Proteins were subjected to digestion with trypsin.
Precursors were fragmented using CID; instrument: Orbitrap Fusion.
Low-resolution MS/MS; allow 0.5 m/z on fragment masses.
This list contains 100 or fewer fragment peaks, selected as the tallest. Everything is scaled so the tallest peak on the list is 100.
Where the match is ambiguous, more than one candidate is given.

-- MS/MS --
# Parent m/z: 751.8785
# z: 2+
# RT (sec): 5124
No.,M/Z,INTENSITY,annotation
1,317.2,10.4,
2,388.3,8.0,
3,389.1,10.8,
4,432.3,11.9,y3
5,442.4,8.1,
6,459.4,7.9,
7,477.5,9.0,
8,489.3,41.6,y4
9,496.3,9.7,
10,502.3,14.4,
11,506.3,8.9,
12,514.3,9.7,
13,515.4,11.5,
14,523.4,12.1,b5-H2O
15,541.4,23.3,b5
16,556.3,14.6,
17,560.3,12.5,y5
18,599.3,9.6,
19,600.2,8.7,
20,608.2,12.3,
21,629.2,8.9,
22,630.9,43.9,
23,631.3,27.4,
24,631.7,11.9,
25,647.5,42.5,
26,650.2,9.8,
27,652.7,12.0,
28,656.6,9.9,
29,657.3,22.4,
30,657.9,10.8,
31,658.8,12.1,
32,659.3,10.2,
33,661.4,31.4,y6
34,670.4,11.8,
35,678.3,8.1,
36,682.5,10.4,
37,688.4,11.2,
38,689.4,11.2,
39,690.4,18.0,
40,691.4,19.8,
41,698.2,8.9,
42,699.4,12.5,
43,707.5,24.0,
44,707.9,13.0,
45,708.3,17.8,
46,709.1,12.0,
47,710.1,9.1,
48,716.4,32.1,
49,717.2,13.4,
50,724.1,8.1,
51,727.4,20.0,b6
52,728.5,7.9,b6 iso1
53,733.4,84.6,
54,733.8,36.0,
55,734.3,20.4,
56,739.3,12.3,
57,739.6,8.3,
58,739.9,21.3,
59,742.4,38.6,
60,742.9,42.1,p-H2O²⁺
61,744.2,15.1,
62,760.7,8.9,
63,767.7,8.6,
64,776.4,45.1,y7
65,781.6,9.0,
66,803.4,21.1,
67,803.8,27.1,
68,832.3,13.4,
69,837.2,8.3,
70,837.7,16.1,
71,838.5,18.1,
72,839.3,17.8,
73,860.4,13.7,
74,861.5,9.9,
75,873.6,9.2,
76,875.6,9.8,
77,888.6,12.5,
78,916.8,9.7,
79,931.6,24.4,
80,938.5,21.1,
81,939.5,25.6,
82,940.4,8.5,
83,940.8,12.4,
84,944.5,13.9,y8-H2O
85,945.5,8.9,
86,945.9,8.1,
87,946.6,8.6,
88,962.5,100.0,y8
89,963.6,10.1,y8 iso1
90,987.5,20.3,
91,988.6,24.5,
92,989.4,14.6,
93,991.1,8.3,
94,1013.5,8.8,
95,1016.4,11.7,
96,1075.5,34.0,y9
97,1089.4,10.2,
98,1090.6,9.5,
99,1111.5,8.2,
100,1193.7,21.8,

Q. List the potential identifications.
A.
1) VSLQIWDTAGQER [0.99]

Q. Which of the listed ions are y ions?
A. y3, y4, y5, y6, y7, y8 and y9.

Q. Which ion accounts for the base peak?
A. The peak at m/z 962.5 is the ion y8, which here means the last 8 residues (WDTAGQER), charge 1+.

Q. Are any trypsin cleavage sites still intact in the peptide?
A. Missed cleavages: none.